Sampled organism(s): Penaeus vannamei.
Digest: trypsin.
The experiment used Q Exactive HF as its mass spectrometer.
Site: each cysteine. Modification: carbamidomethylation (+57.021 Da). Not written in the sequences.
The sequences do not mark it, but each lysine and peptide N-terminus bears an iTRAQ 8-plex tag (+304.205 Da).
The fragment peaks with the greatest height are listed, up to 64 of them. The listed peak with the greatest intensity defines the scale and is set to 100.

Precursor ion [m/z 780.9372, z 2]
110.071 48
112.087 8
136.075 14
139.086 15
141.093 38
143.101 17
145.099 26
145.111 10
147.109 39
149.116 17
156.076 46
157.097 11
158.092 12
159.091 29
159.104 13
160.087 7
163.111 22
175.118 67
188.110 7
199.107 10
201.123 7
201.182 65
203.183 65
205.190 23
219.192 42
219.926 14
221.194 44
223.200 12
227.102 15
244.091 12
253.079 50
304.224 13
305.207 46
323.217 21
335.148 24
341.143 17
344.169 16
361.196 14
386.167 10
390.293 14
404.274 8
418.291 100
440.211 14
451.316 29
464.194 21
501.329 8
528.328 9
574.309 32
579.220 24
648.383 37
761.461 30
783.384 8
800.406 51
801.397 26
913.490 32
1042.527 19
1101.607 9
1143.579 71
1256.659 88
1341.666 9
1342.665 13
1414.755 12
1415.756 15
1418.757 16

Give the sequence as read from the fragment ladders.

The precursor, m/z 780.9372 with charge state 2+, has neutral mass 1559.860 Da.

Beginning at water plus a proton (19.018), read the y ions from the C-terminus:
y1 175.118: +156.100 = R
y2 361.196: +186.078 = W
y4 574.309: +213.113 = possibly G + R, or N + V
y6 800.406: +226.097 = possibly E + P
y7 913.490: +113.084 = L/I
y8 1042.527: +129.037 = E
y9 1143.579: +101.052 = T
Delta (MH+ - last y): 417.29 = L/I with the terminal +304.21

Beginning at a proton (1.007), read the b ions from the N-terminus:
b1 418.291: +417.284 = L/I with the terminal +304.21
b3 648.383: +230.092 = possibly E + T, or M + V
b4 761.461: +113.078 = L/I
b ion 1101.607: +340.146 = a gap (residues unknown)
How far from the last b ion to MH+ minus water? 441.25 = a gap (residues unknown)

b 1101.607 plus y 574.309 differs from the neutral mass plus two protons by 114.04 = N
b 1101.607 plus y 361.196 differs from the neutral mass plus two protons by 99.07 = V

From these steps alone: LTEL[226.097 Da]NVWR. L = Leu or Ile.

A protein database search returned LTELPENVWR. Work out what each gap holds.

PE weighs 226.095, for the gap of 226.097.
Calculated mass 1559.861 Da; observed 1559.860 Da.

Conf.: 99%
Fragment ions:
112.087  immonium R-NH3
158.092  y1-NH3
159.091  immonium W
175.118  y1
341.143  int. PEN
344.169  y2-NH3
361.196  y2
418.291  b1
440.211  int. PENV
501.329  b2-H2O
574.309  y4
648.383  b3
761.461  b4
783.384  y6-NH3
800.406  y6
913.490  y7
1042.527  y8
1101.607  b7
1143.579  y9